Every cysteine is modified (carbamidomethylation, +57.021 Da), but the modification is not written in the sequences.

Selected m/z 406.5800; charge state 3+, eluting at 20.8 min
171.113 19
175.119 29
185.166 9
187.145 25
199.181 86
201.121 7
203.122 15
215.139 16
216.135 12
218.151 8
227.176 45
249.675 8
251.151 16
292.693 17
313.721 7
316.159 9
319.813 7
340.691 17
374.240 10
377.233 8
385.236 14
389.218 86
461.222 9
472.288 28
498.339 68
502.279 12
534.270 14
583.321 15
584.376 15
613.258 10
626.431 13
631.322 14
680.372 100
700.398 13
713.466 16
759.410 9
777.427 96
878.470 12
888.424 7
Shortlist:
- ILLTPPGHLEK [confident]
Chemical formula: C57H96N14O15
Calculated monoisotopic mass: 1216.7180 Da
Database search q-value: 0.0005
Measured neutral mass: 1216.718 Da
Order not fixed by the main ion series: G7-K11
Assignments: 583.32 y5+, 680.37 y6+, 340.69 y6++, 777.43 y7+, 389.22 y7++, 878.47 y8+, 227.18 b2+, 759.41 y7-H2O+, 199.18 a2+, 187.15 LT-CO internal, 215.14 LT internal, 251.15 HL internal, 502.28 PPGHL internal, 534.27 PGHLE internal, 631.32 PPGHLE internal

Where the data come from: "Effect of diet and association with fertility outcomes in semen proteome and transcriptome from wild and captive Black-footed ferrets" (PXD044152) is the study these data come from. Sampled organism(s): Mustela nigripes. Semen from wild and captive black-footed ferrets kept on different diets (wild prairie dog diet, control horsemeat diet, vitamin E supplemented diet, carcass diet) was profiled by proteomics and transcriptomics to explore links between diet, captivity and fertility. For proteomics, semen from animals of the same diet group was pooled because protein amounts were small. Enzyme used for proteolysis: trypsin.